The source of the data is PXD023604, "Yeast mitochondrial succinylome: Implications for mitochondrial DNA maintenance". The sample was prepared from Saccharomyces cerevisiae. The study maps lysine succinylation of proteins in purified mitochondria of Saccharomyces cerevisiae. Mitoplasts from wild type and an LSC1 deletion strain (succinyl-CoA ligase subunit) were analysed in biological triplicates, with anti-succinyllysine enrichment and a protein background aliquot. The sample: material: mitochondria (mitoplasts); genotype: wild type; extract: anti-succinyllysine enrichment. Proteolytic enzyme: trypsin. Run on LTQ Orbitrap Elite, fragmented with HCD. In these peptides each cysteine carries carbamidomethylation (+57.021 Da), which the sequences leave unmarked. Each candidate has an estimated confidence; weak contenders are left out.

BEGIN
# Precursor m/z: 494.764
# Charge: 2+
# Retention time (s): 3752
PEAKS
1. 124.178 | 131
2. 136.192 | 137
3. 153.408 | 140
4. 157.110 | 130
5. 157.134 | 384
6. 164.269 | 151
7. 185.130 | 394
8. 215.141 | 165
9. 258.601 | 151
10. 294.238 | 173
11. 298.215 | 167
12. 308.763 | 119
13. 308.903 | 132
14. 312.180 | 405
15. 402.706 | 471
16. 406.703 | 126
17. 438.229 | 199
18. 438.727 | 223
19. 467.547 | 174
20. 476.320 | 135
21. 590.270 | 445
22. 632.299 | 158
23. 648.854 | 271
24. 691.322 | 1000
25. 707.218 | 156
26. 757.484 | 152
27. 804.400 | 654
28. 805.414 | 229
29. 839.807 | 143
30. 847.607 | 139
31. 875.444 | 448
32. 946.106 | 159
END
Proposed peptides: {"LALTYDHR": "very strong, 99%"}
Modified residues: none
Molecular formula: C44H69N13O13
Calculated mass: 987.5138 Da
Bonds covered: 5 of 7
From protein: Dihydrolipoyllysine-residue succinyltransferase component of 2-oxoglutarate dehydrogenase complex, mitochondrial (KGD2, P19262)
Location: 429-436
Termini: one end was not made by the enzyme
Order not fixed by the main ion series: Y5-D6, H7-R8
Identified fragments:
312.180: y(2)
590.270: y(4)
691.322: y(5)
804.400: y(6)
402.706: y(6)++
875.444: y(7)
438.229: y(7)++
185.130: b(2)
298.215: b(3)
157.110: y(1)-H2O
157.134: a(2)
215.141: LT internal
438.727: y(7)++ isotope